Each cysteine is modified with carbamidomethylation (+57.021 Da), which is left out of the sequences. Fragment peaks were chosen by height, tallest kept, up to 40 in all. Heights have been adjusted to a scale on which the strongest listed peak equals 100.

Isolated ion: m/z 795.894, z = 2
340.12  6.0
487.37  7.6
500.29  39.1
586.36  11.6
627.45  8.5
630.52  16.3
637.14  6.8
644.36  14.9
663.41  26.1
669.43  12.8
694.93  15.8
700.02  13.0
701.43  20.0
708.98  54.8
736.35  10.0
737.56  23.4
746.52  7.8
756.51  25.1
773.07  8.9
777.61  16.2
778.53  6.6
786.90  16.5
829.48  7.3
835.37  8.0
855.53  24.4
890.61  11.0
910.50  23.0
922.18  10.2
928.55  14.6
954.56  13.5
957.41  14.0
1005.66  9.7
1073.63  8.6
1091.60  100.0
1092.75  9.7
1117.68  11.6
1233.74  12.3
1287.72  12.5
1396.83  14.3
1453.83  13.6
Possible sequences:
* HGYEVDKVYPVEGV 99%
Modifications: none; Formula: C73H107N17O23; Calculated monoisotopic mass: 1589.7726 Da; Matched intensity: 64%; Protein: Homoserine dehydrogenase (metL, A0A0H3K8E1); Location: 413-426; Organism: Staphylococcus aureus; Order taken from the database: P10-V11
Ions assigned: 1091.60 b9 | 708.98 b12^2+ | 500.29 y5 | 663.41 y6 | 737.56 b13^2+ | 910.50 b8-H2O | 701.43 b6 | 786.90 parent-H2O^2+ | 928.55 b8 | 1396.83 y12 | 1453.83 y13 | 1287.72 b11 | 1233.74 y11 | 586.36 b5 | 890.61 y8 | 1005.66 y9 | 1092.75 b9 M+1 | 1073.63 b9-H2O | 487.37 b4 | 829.48 b7 | 340.12 b3-H2O

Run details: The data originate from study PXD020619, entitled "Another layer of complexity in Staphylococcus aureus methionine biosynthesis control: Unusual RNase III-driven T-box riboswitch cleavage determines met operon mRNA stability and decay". Species sampled: Staphylococcus aureus subsp. aureus str. Newman. Enzymatic digestion was performed using trypsin. For these spectra the fragmentation method was CID. The fragment scans are low resolution (about ±0.5 m/z).